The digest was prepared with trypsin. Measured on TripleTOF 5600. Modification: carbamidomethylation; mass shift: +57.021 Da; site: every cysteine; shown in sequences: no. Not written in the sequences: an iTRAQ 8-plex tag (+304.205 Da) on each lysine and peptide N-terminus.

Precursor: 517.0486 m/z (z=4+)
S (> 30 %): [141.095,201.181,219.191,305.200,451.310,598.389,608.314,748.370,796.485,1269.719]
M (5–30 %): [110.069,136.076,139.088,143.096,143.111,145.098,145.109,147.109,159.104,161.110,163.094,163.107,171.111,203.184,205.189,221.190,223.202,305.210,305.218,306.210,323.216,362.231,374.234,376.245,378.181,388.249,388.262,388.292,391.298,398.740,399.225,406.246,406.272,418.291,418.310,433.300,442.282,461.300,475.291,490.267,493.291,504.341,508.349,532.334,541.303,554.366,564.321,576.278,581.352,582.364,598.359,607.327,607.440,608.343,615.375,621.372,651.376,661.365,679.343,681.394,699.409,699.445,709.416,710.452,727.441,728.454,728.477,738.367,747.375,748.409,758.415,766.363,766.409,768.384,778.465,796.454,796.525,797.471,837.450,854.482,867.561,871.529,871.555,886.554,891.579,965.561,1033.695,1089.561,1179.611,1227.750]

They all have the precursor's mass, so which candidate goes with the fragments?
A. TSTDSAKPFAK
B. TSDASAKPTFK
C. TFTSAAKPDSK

B
The number of matched b and y ions is 3 for A, 12 for B and 3 for C.

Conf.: near certain
What each peak is: 305.210: intact tag | 306.210: intact tag isotope | 398.740: y4++ | 406.272: b1+ | 433.300: y1-H2O+ | 451.310: y1+ | 475.291: b2-H2O+ | 493.291: b2+ | 581.352: y2-NH3+ | 598.389: y2+ | 608.314: b3+ | 661.365: b4-H2O+ | 679.343: b4+ | 699.445: y3+ | 748.370: b5-H2O+ | 766.409: b5+ | 778.465: y4-H2O+ | 796.485: y4+ | 837.450: b6+ | 1269.719: b7+